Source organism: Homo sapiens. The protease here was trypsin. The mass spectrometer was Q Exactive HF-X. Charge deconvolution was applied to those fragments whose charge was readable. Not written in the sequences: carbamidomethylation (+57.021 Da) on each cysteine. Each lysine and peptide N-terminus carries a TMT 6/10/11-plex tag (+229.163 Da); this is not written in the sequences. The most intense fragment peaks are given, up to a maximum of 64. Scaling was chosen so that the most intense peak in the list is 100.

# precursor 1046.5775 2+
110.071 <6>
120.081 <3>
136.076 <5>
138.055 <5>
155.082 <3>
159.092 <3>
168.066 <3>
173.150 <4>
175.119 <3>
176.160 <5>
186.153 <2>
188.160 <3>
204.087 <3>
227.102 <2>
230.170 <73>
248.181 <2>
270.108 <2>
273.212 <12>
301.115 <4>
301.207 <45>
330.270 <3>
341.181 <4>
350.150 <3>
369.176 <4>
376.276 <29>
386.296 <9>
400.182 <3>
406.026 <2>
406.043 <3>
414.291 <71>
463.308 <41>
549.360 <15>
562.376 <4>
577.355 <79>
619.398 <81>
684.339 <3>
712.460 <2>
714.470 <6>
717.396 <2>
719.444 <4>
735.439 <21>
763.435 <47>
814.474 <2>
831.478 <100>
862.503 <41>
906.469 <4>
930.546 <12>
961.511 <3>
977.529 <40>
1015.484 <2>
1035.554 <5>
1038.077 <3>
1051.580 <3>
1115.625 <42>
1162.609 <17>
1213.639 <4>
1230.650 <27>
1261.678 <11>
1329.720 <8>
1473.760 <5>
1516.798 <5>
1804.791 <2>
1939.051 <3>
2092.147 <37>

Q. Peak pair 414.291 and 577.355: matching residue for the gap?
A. Between the peaks lies a gap of 163.064, matching tyrosine (Y), for which the residue mass is 163.063.

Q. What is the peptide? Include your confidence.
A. ALYWVN(deam)GQVPDGVSK
Confidence: confident
Could also be: none

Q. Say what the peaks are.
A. immonium Y = 136.076 | immonium W = 159.092 | tag ion = 230.170 | internal PDG = 270.108 | a1 = 273.212 | internal N(deam)GQ = 301.115 | b1 = 301.207 | internal YW = 350.150 | internal VPDG = 369.176 | y1 = 376.276 | a2 = 386.296 | internal VN(deam)GQ = 400.182 | b2 = 414.291 | y2 = 463.308 | a3 = 549.360 | y3 = 562.376 | b3 = 577.355 | y4 = 619.398 | y5-NH3 = 717.396 | a4 = 735.439 | b4 = 763.435 | y6 = 831.478 | b5 = 862.503 | y7 = 930.546 | b6 = 977.529 | y9 = 1115.625 | b8 = 1162.609 | y10 = 1230.650 | b9 = 1261.678 | y11 = 1329.720 | b11 = 1473.760 | prec = 2092.147

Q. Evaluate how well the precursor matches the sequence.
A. The calculated m/z equals 1046.5776; accordingly, the error equals -0.1 ppm.

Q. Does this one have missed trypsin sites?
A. Missed sites: 0.

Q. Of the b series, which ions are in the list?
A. b1, b2, b3, b4, b5, b6, b8, b9 and b11.

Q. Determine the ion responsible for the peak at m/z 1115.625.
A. The identity of the m/z 1115.625 peak is y9: the last 9 residues (GQVPDGVSK), charge 1+.